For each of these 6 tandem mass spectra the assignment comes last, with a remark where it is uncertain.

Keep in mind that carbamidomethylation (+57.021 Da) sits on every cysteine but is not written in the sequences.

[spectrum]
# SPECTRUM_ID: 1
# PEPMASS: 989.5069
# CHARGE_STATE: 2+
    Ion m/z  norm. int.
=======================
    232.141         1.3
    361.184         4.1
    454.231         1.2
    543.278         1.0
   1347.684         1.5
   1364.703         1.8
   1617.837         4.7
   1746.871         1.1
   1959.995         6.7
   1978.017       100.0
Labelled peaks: 232.141: y2, 361.184: y3, 1364.703: y13, 543.278: b6, 1617.837: b17, 1746.871: b18, 1347.684: y13-NH3, 454.231: b5-H2O, 1978.017: prec
Candidates, best first:
1. (ac)-SAATVAAPGKPQRPGADEGR (60%)

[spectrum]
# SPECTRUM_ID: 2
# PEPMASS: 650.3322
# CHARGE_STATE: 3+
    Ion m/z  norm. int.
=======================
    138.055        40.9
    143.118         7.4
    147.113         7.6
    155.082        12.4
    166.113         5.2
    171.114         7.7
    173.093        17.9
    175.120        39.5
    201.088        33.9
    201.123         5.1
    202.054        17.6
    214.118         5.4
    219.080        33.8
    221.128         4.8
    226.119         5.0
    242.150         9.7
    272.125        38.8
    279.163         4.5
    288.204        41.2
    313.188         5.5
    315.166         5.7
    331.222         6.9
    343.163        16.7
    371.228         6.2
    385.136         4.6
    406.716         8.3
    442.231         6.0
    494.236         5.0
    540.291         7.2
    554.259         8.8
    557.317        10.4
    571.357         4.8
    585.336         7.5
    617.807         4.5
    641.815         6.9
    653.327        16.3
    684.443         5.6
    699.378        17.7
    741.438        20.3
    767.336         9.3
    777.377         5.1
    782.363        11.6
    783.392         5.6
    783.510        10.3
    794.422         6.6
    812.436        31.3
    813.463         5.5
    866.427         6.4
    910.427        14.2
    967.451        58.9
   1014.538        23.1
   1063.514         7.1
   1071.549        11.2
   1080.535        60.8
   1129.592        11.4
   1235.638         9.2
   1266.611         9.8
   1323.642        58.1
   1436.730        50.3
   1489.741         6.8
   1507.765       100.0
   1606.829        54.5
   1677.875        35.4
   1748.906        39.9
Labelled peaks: 175.120: y1, 331.222: y2, 166.113: y2 2+, 557.317: y4, 279.163: y4 2+, 741.438: y6, 371.228: y6 2+, 1014.538: y9, 1266.611: y11, 1323.642: y12, 1436.730: y13, 1507.765: y14, 1606.829: y15, 1677.875: y16, 1748.906: y17, 201.088: b2, 272.125: b3, 343.163: b4, 442.231: b5, 1489.741: b16, 540.291: y4-NH3, 653.327: y12-H2O 2+, 173.093: a2, 315.166: a4, 143.118: AV-CO internal, 171.114: AV internal, 242.150: AAV internal, 313.188: AAVA internal
Candidates, best first:
1. AEAAVALGHDSADAIPERR (99%)
Monoisotopic mass: 1947.9763 Da
Backbone bonds with an ion: 13 of 18

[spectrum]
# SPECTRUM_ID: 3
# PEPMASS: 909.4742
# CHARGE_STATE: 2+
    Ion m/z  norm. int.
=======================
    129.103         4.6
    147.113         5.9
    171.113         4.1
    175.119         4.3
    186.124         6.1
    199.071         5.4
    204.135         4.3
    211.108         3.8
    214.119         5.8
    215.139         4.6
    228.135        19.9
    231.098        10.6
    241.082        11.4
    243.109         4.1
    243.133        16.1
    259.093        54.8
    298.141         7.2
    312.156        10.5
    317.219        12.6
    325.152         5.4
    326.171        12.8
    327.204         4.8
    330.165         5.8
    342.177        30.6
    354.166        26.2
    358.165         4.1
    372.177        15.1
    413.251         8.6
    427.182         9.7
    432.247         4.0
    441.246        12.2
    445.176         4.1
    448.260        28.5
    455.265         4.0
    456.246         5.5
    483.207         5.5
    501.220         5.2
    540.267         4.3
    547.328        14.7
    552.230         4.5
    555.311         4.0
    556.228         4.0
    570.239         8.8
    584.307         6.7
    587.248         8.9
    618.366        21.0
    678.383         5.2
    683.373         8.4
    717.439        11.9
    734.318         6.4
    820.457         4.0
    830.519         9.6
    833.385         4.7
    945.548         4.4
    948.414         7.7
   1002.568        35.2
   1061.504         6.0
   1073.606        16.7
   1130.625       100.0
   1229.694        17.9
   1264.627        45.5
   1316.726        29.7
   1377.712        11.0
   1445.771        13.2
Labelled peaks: 147.113: y1, 204.135: y2, 317.219: y3, 432.247: y4, 678.383: y6, 820.457: y8, 1264.627: y12, 1377.712: y13, 228.135: b2, 342.177: b3, 441.246: b4, 129.103: y1-H2O, 186.124: y2-H2O, 211.108: b2-NH3, 325.152: b3-NH3, 413.251: a4, 327.204: NVL internal, 445.176: PSME internal, 455.265: QNVL internal, 587.248: PSMEAA internal
Candidates, best first:
1. VQNVLPSMEAAFVDIGK (99%)
Monoisotopic mass: 1816.9393 Da
Backbone bonds with an ion: 10 of 16
Further peaks fit a co-eluting peptide: EEIESVGAGDIVAVMGLK (2+), giving 259.093: b2, 372.177: b3, 448.260: y4, 501.220: b4, 547.328: y5, 618.366: y6, 717.439: y7, 830.519: y8, 945.548: y9, 1002.568: y10, 1073.606: y11, 1130.625: y12, 1229.694: y13, 1316.726: y14, 1445.771: y15

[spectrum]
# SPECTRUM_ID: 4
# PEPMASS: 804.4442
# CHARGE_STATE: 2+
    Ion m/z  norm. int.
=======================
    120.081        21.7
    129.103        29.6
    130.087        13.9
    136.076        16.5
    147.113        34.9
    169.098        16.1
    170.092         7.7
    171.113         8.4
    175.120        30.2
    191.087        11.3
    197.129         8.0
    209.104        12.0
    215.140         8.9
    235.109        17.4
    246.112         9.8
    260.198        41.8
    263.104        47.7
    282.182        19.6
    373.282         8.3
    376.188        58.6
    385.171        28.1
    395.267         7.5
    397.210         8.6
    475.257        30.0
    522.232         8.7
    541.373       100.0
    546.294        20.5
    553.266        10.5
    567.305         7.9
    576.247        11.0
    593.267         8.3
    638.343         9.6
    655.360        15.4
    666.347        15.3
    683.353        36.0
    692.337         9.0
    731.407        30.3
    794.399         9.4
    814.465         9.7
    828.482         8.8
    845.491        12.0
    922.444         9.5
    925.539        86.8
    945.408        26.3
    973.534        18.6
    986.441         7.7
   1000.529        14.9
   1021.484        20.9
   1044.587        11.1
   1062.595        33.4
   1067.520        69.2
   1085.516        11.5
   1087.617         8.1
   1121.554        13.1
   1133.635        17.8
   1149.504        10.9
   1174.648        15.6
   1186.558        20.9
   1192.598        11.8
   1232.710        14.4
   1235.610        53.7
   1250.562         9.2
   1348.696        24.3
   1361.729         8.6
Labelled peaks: 147.113: y1, 260.198: y2, 373.282: y3, 541.373: y5, 828.482: y8, 925.539: y9, 1062.595: y10, 1133.635: y11, 1232.710: y12, 263.104: b2, 376.188: b3, 475.257: b4, 546.294: b5, 683.353: b6, 1067.520: b10, 1235.610: b12, 1348.696: b13, 129.103: y1-H2O, 130.087: y1-NH3, 1044.587: y10-H2O, 235.109: a2, 655.360: a6, 169.098: PA internal, 171.113: VA internal, 209.104: AH internal, 282.182: PAI internal, 385.171: PTAD internal, 395.267: PAIL internal, 397.210: DPAI internal, 553.266: PTADPA internal, 120.081: immonium F
Candidates, best first:
1. DFIVAHPTADPAILK (99%)
Monoisotopic mass: 1606.8719 Da
Backbone bonds with an ion: 10 of 14

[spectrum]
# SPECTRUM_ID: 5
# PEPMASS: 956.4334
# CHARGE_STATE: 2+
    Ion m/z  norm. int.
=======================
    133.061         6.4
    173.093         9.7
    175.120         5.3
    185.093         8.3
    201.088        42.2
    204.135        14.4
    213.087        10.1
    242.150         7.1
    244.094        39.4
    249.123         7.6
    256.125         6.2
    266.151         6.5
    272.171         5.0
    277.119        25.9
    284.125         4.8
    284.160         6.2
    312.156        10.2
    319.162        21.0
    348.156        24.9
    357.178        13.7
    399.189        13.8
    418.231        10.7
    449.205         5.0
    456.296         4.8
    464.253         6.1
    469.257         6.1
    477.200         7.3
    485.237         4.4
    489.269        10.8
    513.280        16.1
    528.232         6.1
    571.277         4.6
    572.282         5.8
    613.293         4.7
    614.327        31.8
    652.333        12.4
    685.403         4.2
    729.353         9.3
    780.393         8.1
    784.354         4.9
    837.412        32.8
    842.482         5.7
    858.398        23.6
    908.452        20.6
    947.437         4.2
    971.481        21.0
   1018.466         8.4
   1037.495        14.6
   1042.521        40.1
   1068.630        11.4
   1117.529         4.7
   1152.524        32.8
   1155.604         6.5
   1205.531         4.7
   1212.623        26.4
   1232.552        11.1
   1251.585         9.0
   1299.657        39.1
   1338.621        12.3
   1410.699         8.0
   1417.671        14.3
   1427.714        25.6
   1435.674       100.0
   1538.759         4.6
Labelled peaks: 204.135: y2, 319.162: y3, 418.231: y4, 489.269: y5, 652.333: y6, 780.393: y8, 837.412: y9, 908.452: y10, 1037.495: y11, 1152.524: y12, 1251.585: y13, 1338.621: y14, 1435.674: y15, 201.088: b2, 348.156: b3, 477.200: b4, 1417.671: y15-H2O, 173.093: a2, 449.205: a4, 947.437: prec-H2O 2+, 185.093: PS internal, 249.123: EF-CO internal, 266.151: PSV-H2O internal, 277.119: EF internal, 284.160: PSV internal, 399.189: PSVD internal, 528.232: PSVDE internal
Candidates, best first:
1. AEFEPSVDEAGGAYAVDGK (99%)
Monoisotopic mass: 1910.8534 Da
Backbone bonds with an ion: 15 of 18

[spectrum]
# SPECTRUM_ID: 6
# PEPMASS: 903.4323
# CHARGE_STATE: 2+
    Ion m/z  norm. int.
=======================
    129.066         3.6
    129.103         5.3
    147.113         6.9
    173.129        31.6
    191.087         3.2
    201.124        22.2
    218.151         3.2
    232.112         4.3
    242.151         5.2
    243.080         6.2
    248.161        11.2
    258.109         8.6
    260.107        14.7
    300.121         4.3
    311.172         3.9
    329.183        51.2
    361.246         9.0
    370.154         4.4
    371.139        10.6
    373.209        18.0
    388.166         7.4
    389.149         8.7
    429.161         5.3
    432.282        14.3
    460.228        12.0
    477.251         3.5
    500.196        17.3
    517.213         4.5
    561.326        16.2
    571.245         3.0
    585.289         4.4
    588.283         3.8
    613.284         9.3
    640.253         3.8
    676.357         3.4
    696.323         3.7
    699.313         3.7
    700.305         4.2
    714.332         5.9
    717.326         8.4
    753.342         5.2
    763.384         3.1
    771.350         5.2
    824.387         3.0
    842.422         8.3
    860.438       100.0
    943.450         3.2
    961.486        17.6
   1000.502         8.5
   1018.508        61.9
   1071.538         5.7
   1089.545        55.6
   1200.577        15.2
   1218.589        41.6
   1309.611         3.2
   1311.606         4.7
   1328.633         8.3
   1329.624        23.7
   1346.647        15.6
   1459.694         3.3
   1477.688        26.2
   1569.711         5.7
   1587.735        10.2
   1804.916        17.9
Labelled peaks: 147.113: y1, 248.161: y2, 361.246: y3, 432.282: y4, 561.326: y5, 676.357: y6, 763.384: y7, 860.438: y8, 961.486: y9, 1018.508: y10, 1089.545: y11, 1218.589: y12, 1346.647: y13, 1477.688: y14, 201.124: b2, 329.183: b3, 460.228: b4, 588.283: b5, 717.326: b6, 129.103: y1-H2O, 842.422: y8-H2O, 1000.502: y10-H2O, 1071.538: y11-H2O, 1200.577: y12-H2O, 1328.633: y13-H2O, 1329.624: y13-NH3, 1587.735: y15-H2O, 311.172: b3-H2O, 699.313: b6-H2O, 700.305: b6-NH3, 173.129: a2, 129.066: AG internal, 232.112: QM-CO internal, 242.151: LQ internal, 258.109: QE internal, 260.107: QM internal, 300.121: PSD internal, 371.139: MQE-H2O internal, 388.166: QMQ internal, 389.149: MQE internal, 429.161: PSDE internal, 517.213: QMQE internal, 613.284: PSDEAL internal
Candidates, best first:
1. SLQMQEAGTPSDEALTK (99%)
Monoisotopic mass: 1804.8513 Da
Backbone bonds with an ion: 15 of 16

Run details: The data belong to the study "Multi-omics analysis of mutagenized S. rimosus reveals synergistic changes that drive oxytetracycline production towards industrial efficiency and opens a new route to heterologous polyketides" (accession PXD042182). Sample: Streptomyces rimosus subsp. rimosus. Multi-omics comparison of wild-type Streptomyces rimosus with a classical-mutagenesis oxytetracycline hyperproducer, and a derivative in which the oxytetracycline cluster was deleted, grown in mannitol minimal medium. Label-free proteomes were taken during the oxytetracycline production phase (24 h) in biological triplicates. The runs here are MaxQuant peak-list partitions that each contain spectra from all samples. Glass-bead lysis in ammonium bicarbonate, trifluoroethanol, DTT/iodoacetamide, trypsin digestion, SepPak cleanup; nanoLC C18 67 min gradient on Q Exactive Plus, data-dependent top 10 HCD; MaxQuant label-free quantification. Enzymatic digestion was performed using trypsin. Note that fragments of known charge are reported as if singly charged.